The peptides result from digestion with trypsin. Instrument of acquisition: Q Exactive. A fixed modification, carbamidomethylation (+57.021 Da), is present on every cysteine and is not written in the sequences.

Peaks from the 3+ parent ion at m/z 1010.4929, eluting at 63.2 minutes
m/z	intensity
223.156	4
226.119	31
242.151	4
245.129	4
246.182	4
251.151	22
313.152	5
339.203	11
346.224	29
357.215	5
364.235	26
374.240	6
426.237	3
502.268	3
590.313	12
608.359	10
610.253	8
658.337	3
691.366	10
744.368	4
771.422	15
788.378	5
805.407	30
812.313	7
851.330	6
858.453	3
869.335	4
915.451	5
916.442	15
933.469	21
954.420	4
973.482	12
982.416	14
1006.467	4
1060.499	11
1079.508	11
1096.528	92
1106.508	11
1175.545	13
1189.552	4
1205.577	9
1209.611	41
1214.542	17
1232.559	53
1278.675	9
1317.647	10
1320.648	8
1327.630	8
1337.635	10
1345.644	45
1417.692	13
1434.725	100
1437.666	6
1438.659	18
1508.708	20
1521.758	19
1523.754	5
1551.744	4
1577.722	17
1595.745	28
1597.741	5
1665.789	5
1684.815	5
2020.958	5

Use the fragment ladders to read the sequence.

A neutral mass of 3028.457 Da follows from the precursor at m/z 1010.4929 with charge 3+.

y ions read from the C-terminal end; the starting point is water plus a proton (19.018):
y2 246.182: +227.164 = a gap that could be K + V
y3 374.240: +128.058 = Q
y5 590.313: +216.073 = a gap that could be D + T, or E + S
y6 691.366: +101.053 = T
y7 805.407: +114.041 = N
y8 933.469: +128.062 = Q
y9 1096.528: +163.059 = Y
y10 1209.611: +113.083 = L/I
y12 1434.725: +225.114 = a gap that could be P + Q
y13 1521.758: +87.033 = S
y14 1684.815: +163.057 = Y
MH+ - last y ion: 1344.65 = a gap (residues unknown)

b series, reading in from the N-terminus, initial value a proton (1.007):
b2 251.151: +250.144 = a gap that could be H + L/I
b3 364.235: +113.084 = L/I
b5 608.359: +244.124 = a gap that could be F + P, or L/I + M
b6 771.422: +163.063 = Y
b7 858.453: +87.031 = S
b8 973.482: +115.029 = D
b9 1060.499: +87.017 = S
b10 1175.545: +115.046 = a mass that would fit D
b11 1232.559: +57.014 = G
b12 1345.644: +113.085 = L/I
b13 1508.708: +163.064 = Y
b14 1595.745: +87.037 = S

From these steps alone: <250.144>L<244.124>YSDS<115.046>GLYS<225.114>LYQNT<216.073>Q<227.164>. Read L as L or I.

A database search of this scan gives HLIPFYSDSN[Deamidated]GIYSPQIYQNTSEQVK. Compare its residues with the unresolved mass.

- HL: calculated 250.143, observed 250.144
- PF: calculated 244.121, observed 244.124
- N[Deamidated]: calculated 115.027, observed 115.046
- PQ: calculated 225.111, observed 225.114
- SE: calculated 216.075, observed 216.073
- VK: calculated 227.163, observed 227.164
Calculated mass 3028.445 Da; observed 3028.457 Da.

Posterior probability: 99%
Interpreted peaks: y12+ 1434.725 | y9+ 1096.528 | b11+ 1232.559 | b12+ 1345.644 | y10+ 1209.611 | int PQ 226.119 | y7+ 805.407 | b3-H2O+ 346.224 | b14+ 1595.745 | b3+ 364.235 | b2+ 251.151 | y8+ 933.469 | b13+ 1508.708 | y13+ 1521.758 | b14-H2O+ 1577.722 | b11-H2O+ 1214.542 | b6+ 771.422 | y8-NH3+ 916.442 | b10+ 1175.545 | y12-NH3+ 1417.692 | y5+ 590.313 | b8+ 973.482 | int PQI 339.203 | y9-NH3+ 1079.508 | b9+ 1060.499 | y6+ 691.366 | a12+ 1317.647 | b5+ 608.359 | b12-H2O+ 1327.630 | int PFYSD 610.253 | y11-NH3+ 1320.648 | y3+ 374.240 | y14+ 1684.815 | y7-NH3+ 788.378 | y8-H2O+ 915.451 | y3-NH3+ 357.215 | int SPQ 313.152 | a2+ 223.156 | int PF 245.129 | int PQIYQN 744.368 | y2+ 246.182 | int QI 242.151 | b7+ 858.453 | int PQIY 502.268 | int SPQI 426.237